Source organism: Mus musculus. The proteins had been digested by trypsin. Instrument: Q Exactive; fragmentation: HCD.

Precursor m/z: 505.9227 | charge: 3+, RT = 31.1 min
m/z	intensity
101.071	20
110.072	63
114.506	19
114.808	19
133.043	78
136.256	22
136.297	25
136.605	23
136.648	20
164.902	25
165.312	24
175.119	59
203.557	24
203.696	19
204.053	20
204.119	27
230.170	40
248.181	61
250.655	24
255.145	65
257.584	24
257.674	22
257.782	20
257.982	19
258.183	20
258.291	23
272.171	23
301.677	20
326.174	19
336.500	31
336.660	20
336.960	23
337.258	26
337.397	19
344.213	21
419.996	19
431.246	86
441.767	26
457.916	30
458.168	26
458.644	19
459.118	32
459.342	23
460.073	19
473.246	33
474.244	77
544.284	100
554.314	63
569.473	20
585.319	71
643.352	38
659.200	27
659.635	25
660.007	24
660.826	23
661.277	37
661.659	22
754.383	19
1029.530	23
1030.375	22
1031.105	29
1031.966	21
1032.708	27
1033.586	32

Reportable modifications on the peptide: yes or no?
Yes, as follows: a TMT 6/10/11-plex tag on the N-terminus and carbamidomethylation on C5.

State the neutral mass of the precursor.
1514.746 Da = 3 × (m/z − 1.00728).

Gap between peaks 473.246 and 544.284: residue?
Observed difference: 71.038. Matching residue: alanine (A). Residue mass: 71.037.

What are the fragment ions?
mz,ion
175.119,y1
272.171,y2
473.246,y4
544.284,y5
643.352,y6
344.213,b1
431.246,b2
585.319,b4
255.145,y2-NH3
754.383,y7-NH3
101.071,imm(Q)
133.043,imm(C(cam))
230.170,tag ion

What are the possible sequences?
{"(tmt)-NSPGC(cam)QVASNPR": "99%"}

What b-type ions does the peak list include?
b1, b2 and b4.